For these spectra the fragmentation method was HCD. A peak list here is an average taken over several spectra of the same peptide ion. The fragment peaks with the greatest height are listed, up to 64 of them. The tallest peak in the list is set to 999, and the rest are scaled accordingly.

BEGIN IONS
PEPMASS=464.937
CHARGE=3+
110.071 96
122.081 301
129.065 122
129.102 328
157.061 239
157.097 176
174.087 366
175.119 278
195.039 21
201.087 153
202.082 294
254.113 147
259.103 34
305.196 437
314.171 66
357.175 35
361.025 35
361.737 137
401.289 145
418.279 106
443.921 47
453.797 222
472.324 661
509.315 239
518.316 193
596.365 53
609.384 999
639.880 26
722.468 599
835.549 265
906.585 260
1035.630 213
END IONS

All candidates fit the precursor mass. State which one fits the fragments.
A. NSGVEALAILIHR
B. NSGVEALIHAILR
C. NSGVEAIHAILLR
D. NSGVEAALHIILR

It is B, NSGVEALIHAILR. Matched b and y ions per candidate: 13 for A, 17 for B, 14 for C and 12 for D.

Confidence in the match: 0.99
Fragment matches:
  110.071 Imm-H
  129.102 internal GV-CO
  157.097 internal GV
  174.087 a2
  175.119 y1
  201.087 internal EA
  202.082 b2
  259.103 b3
  305.196 y5++
  314.171 internal EAL
  357.175 internal GVEA
  361.737 y6++
  401.289 y3
  418.279 y7++
  453.797 y8++
  472.324 y4
  509.315 y9-H2O++
  518.316 y9++
  596.365 y11++
  609.384 y5
  639.880 y12++
  722.468 y6
  835.549 y7
  906.585 y8
  1035.630 y9